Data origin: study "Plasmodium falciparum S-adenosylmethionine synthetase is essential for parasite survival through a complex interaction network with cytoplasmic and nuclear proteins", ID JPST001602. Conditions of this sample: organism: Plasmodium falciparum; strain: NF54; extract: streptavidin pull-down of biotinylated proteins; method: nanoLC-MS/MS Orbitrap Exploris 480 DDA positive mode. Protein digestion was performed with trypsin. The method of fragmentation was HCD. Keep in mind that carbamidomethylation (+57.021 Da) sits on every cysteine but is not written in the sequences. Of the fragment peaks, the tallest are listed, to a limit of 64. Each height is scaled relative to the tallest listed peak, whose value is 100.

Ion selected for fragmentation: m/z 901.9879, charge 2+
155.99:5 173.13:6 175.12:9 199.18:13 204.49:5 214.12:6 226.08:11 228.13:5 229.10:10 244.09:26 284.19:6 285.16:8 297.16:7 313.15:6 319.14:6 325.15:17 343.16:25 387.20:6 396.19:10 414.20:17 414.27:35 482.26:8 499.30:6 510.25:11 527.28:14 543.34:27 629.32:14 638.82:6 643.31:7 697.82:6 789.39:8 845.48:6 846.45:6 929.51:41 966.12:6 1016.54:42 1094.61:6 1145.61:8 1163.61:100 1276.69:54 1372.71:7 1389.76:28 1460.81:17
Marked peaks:
- 175.12: y1 +R
- 929.51: y8
- 1016.54: y9 +S
- 1163.61: y10 +F
- 1276.69: y11 +I
- 1460.81: y13 +AL
- 244.09: b2 +EN
- 343.16: b3 +V
- 414.20: b4 +A
- 527.28: b5 +L
- 1145.61: y10-H2O
- 226.08: b2-H2O
- 325.15: b3-H2O
- 396.19: b4-H2O
- 510.25: b5-NH3
- 214.12: int NV
- 228.13: int LN
- 284.19: int VAL
- 285.16: int NVA
Best candidate: ENVALIFSPSLNTELR
Assignment confidence: 99%
Competing matches: none
PTMs: none; Calculated monoisotopic mass: 1801.9574 Da; Precursor error: +2.1 ppm; Share of listed intensity explained: 64%; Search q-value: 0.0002; Neutral mass: 1801.961 Da; Residues the ladder does not order: E1-N2, P9-L15